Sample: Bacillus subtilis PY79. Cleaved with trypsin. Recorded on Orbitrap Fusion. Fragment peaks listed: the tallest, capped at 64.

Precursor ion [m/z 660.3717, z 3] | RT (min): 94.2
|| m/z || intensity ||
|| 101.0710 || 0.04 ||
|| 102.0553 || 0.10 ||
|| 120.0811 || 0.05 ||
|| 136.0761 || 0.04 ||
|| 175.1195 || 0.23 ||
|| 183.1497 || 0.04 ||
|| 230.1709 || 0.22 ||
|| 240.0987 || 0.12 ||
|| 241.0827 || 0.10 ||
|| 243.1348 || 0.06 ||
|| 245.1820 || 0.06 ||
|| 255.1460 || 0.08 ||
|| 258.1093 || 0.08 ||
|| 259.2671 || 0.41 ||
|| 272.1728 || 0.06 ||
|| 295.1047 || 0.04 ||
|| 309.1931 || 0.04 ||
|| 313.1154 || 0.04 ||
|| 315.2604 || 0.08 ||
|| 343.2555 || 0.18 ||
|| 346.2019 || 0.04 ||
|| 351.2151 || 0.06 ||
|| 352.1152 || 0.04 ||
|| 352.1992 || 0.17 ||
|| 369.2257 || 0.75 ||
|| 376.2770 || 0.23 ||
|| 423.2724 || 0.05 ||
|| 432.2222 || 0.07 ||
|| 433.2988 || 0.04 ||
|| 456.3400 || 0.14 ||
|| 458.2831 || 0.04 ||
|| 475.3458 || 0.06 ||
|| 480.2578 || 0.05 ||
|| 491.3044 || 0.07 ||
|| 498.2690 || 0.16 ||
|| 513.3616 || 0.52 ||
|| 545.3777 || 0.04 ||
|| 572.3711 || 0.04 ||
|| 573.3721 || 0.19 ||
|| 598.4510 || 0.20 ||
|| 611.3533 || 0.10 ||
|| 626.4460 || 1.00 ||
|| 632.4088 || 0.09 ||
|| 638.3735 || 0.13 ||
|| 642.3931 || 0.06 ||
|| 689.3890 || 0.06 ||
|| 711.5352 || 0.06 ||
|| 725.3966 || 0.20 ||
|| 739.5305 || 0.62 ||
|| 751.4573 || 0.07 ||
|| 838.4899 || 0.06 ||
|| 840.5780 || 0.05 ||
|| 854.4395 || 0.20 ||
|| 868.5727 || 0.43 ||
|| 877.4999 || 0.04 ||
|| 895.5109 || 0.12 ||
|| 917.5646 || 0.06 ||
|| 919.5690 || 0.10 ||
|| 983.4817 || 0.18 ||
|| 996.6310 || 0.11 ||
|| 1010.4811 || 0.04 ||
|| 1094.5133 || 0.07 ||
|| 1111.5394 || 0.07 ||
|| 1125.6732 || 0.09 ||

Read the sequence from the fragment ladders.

The precursor at m/z 660.3717, charge 3+, has a neutral mass of 1978.093 Da.

The y-ion series, read from the C-terminus, with a start of 19.018 (water plus a proton):
y1 175.1195: +156.1017 = R
y2 272.1728: +97.0533 = P
y3 369.2257: +97.0529 = P
y4 498.2690: +129.0433 = E
y5 611.3533: +113.0843 = L/I
y6 725.3966: +114.0433 = N
y7 854.4395: +129.0429 = E
y8 983.4817: +129.0422 = E
y9 1111.5394: +128.0577 = Q
Final y -> MH+: 867.56 = a gap, not read here

b series (read from the N-terminus; start 1.007, a proton):
b1 343.2555: +342.2482 = L/I with the terminal +229.16
b2 456.3400: +113.0845 = L/I
b3 513.3616: +57.0216 = G
b4 626.4460: +113.0844 = L/I
b5 739.5305: +113.0845 = L/I
b6 868.5727: +129.0422 = E
b7 996.6310: +128.0583 = Q
b8 1125.6732: +129.0422 = E

The sequence assigned to this spectrum is [TMT6plex]-IIGLLEQEENIEPPR, and its computed mass is 1978.094 Da. These steps cannot tell L from I.

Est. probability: 99%
Identified fragments: 175.1195 = y1, 272.1728 = y2, 369.2257 = y3, 498.2690 = y4, 611.3533 = y5, 725.3966 = y6, 854.4395 = y7, 983.4817 = y8, 1111.5394 = y9, 343.2555 = b1, 456.3400 = b2, 513.3616 = b3, 626.4460 = b4, 739.5305 = b5, 868.5727 = b6, 996.6310 = b7, 1125.6732 = b8, 255.1460 = y2-NH3, 351.2151 = y3-H2O, 352.1992 = y3-NH3, 480.2578 = y4-H2O, 1094.5133 = y9-NH3, 315.2604 = a1, 598.4510 = a4, 711.5352 = a5, 840.5780 = a6, 240.0987 = internal EQ-H2O, 243.1348 = internal LE, 258.1093 = internal EQ, 101.0710 = immonium Q, 102.0553 = immonium E, 230.1709 = whole tag